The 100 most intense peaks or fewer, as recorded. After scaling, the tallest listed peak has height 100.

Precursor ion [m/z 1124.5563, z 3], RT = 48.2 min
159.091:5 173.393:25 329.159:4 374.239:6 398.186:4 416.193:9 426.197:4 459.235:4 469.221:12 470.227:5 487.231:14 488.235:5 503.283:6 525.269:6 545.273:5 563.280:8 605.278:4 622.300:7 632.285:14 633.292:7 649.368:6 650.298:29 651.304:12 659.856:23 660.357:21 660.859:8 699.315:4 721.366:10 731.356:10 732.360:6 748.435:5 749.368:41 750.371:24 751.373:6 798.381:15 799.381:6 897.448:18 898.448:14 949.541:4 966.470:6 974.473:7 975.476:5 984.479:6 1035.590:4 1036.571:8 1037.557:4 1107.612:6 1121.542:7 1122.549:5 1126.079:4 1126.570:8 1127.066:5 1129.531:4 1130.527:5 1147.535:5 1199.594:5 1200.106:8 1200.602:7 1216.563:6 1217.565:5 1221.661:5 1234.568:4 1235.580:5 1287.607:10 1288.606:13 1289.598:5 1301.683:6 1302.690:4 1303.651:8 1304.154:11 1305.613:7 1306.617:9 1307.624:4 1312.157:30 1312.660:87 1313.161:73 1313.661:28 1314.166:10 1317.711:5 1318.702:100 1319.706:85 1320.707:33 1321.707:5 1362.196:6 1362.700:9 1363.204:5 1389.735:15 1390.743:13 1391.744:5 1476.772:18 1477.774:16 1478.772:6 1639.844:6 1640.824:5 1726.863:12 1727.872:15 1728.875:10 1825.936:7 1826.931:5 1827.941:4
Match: no peptide assigned
Neutral mass: 3370.647 Da

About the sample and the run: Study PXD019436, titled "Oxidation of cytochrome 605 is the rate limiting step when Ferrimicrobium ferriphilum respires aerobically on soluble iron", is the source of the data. In terms of species, the sample is from Ferrimicrobium acidiphilum DSM 19497. Recorded for this sample: run type: fraction series; strain: DSM 19497; material: cells; fraction: basic reverse phase fraction 03. Cleavage enzyme: trypsin. Setup: Orbitrap Fusion, HCD.